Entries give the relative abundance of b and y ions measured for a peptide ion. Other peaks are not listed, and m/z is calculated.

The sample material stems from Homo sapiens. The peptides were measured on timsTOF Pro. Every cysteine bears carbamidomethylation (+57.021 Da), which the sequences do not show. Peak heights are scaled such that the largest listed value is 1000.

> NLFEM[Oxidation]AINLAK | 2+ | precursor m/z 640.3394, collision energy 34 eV
* 218.150 , 522 <y2+>
* 228.134 , 604 <b2+>
* 331.234 , 514 <y3+>
* 375.203 , 549 <b3+>
* 445.277 , 216 <y4+>
* 504.245 , 423 <b4+>
* 558.361 , 622 <y5+>
* 629.398 , 1000 <y6+>
* 651.281 , 450 <b5+>
* 722.318 , 216 <b6+>
* 776.433 , 865 <y7+>
* 835.402 , 549 <b7+>
* 905.476 , 748 <y8+>
* 949.445 , 306 <b8+>
* 1052.544 , 577 <y9+>
* 1062.529 , 432 <b9+>

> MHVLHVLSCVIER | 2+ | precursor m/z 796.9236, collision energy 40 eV
* 269.107 , 833 <b2+>
* 304.162 , 268 <y2+>
* 368.175 , 1000 <b3+>
* 417.246 , 187 <y3+>
* 481.259 , 464 <b4+>
* 618.318 , 105 <b5+>
* 676.345 , 187 <y5+>
* 717.386 , 340 <b6+>
* 763.377 , 72 <y6+>
* 830.471 , 364 <b7+>
* 876.461 , 742 <y7+>
* 917.503 , 158 <b8+>
* 975.529 , 239 <y8+>
* 1077.533 , 115 <b9+>
* 1112.588 , 421 <y9+>
* 1225.672 , 215 <y10+>
* 1289.686 , 263 <b11+>
* 1324.741 , 206 <y11+>
* 1461.799 , 105 <y12+>

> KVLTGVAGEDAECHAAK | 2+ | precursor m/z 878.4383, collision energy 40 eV
* 341.255 , 1000 <b3+>
* 426.246 , 561 <y4+>
* 442.302 , 561 <b4+>
* 499.324 , 822 <b5+>
* 586.277 , 570 <y5+>
* 598.392 , 570 <b6+>
* 669.429 , 495 <b7+>
* 715.319 , 570 <y6+>
* 726.451 , 271 <b8+>
* 786.356 , 448 <y7+>
* 855.493 , 467 <b9+>
* 901.383 , 206 <y8+>
* 970.520 , 804 <b10+>
* 1030.426 , 523 <y9+>
* 1041.557 , 336 <b11+>
* 1087.447 , 271 <y10+>
* 1158.484 , 103 <y11+>
* 1170.600 , 486 <b12+>
* 1257.553 , 542 <y12+>
* 1314.574 , 439 <y13+>
* 1330.631 , 477 <b13+>
* 1415.622 , 355 <y14+>
* 1627.774 , 365 <y16+>

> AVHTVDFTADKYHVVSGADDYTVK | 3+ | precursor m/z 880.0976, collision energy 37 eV
* 246.181 , 449 <y2+>
* 308.172 , 1000 <b3+>
* 347.229 , 79 <y3+>
* 409.219 , 977 <b4+>
* 508.288 , 543 <b5+>
* 510.292 , 536 <y4+>
* 623.315 , 488 <b6+>
* 625.319 , 811 <y5+>
* 645.820 , 606 <y12++>
* 674.830 , 386 <b12++>
* 727.352 , 527 <y13++>
* 740.346 , 205 <y6+>
* 743.360 , 480 <b13++>
* 770.383 , 205 <b7+>
* 791.399 , 457 <y14++>
* 792.894 , 599 <b14++>
* 842.428 , 977 <b15++>
* 848.912 , 307 <y15++>
* 868.405 , 693 <y8+>
* 871.431 , 252 <b8+>
* 884.431 , 87 <y16++>
* 885.944 , 575 <b16++>
* 934.955 , 567 <y17++>
* 942.468 , 409 <b9+>
* 955.437 , 433 <y9+>
* 1007.487 , 496 <b19++>
* 1008.489 , 449 <y18++>
* 1054.505 , 646 <y10+>
* 1057.495 , 575 <b10+>
* 1065.000 , 165 <b20++>
* 1066.003 , 512 <y19++>
* 1115.537 , 433 <y20++>
* 1146.532 , 441 <b21++>
* 1153.573 , 213 <y11+>
* 1166.061 , 662 <y21++>
* 1185.590 , 543 <b11+>
* 1197.056 , 386 <b22++>
* 1234.590 , 346 <y22++>
* 1290.632 , 457 <y12+>